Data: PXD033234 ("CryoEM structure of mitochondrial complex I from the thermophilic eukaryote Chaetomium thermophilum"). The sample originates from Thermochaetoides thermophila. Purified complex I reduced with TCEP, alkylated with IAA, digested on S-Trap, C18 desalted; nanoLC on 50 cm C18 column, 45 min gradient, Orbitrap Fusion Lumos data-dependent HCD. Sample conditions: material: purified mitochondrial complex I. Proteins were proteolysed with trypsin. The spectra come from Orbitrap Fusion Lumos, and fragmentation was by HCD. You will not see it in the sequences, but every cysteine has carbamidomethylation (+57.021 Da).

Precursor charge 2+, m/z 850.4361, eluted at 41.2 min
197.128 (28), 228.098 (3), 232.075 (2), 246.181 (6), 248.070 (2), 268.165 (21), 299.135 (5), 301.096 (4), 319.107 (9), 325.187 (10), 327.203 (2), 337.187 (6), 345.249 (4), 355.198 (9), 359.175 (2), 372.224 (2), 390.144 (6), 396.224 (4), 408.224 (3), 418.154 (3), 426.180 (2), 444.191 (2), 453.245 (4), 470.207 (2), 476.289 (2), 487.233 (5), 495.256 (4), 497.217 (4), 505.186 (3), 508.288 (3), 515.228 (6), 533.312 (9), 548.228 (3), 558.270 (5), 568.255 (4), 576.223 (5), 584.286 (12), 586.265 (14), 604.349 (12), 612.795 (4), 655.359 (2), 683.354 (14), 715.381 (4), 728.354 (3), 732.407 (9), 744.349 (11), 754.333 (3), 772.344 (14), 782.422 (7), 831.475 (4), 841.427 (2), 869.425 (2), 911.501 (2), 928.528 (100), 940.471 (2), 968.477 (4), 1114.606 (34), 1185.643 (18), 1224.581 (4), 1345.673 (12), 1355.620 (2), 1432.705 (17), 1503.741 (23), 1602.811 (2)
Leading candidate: PVASCAWPVQAGMVVK [almost certain, 99%]
Mods: only the fixed ones
Monoisotopic mass: 1698.8586 Da
Error: -0.5 ppm
Bond coverage: 14 of 15
Source protein: NADH-ubiquinone oxidoreductase 78 kDa subunit, mitochondrial (CTHT_0005960, G0RYA1)
Location: 98-113
Organism: Chaetomium thermophilum
Observed mass: 1698.858 Da
Order not shown by the fragments: V15-K16
Identified fragments:
197.128,b(2)
232.075,CA internal
246.181,y(2)
248.070,SC internal
268.165,b(3)
301.096,ASC-H2O internal
319.107,ASC internal
325.187,PVQ internal
327.203,a(4)
337.187,b(4)-H2O
345.249,y(3)
355.198,b(4)
359.175,AGMV internal
390.144,ASCA internal
396.224,PVQA internal
418.154,CAW internal
453.245,PVQAG internal
476.289,y(4)
487.233,a(5)
497.217,b(5)-H2O
505.186,SCAW internal
515.228,b(5)
533.312,y(5)
558.270,a(6)
568.255,b(6)-H2O
584.286,PVQAGM internal
586.265,b(6)
604.349,y(6)
715.381,y(7)-NH3
732.407,y(7)
744.349,a(7)
754.333,b(7)-H2O
772.344,b(7)
831.475,y(8)
841.427,parent-H2O++
911.501,y(9)-NH3
928.528,y(9)
1114.606,y(10)
1185.643,y(11)
1224.581,b(12)
1345.673,y(12)
1355.620,b(13)
1432.705,y(13)
1503.741,y(14)
1602.811,y(15)